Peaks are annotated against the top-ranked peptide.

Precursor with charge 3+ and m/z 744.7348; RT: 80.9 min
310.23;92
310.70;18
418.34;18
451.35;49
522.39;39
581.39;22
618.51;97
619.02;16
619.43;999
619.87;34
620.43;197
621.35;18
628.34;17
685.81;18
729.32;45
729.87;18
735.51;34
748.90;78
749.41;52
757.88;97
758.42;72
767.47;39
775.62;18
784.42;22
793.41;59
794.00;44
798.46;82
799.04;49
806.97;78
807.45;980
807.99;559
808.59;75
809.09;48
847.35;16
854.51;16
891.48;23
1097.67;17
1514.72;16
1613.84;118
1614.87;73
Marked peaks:
| m/z | ion |
|---|---|
| 451.35 | y1 |
| 522.39 | y2 |
| 619.43 | y3 |
| 310.23 | y3 2+ |
| 775.62 | y5 |
| 418.34 | b1 |
| 581.39 | b2 |
| 767.47 | b3 |
| 854.51 | b4 |
| 1097.67 | b6 |
| 729.32 | b10 2+ |
| 1514.72 | b11 |
| 757.88 | b11 2+ |
| 1613.84 | b12 |
| 807.45 | b12 2+ |
| 891.48 | b14 2+ |
| 748.90 | b11-H2O 2+ |
| 798.46 | b12-H2O 2+ |
| 1614.87 | b12 M+1 |
Peptide: (+304.21)-LYWSDQGTDSGVPAK(+304.21)
Probability correct: 99%
Calculated monoisotopic mass: 2231.1719 Da; Explained intensity: 65%; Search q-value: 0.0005; Observed mass: 2231.183 Da; Order taken from the database: D5-Q6, G7-S10

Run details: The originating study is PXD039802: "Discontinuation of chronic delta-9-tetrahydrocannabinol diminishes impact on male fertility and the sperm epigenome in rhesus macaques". Sampled organism(s): Macaca mulatta. Sample conditions: run type: fraction series; material: seminal fluid; mixed conditions: pre-THC, moderate THC, heavy THC and post-discontinuation samples plus pooled reference. Proteolysis was carried out with trypsin. Instrument of acquisition: Orbitrap Fusion. Low-resolution MS/MS; allow 0.5 m/z on fragment masses.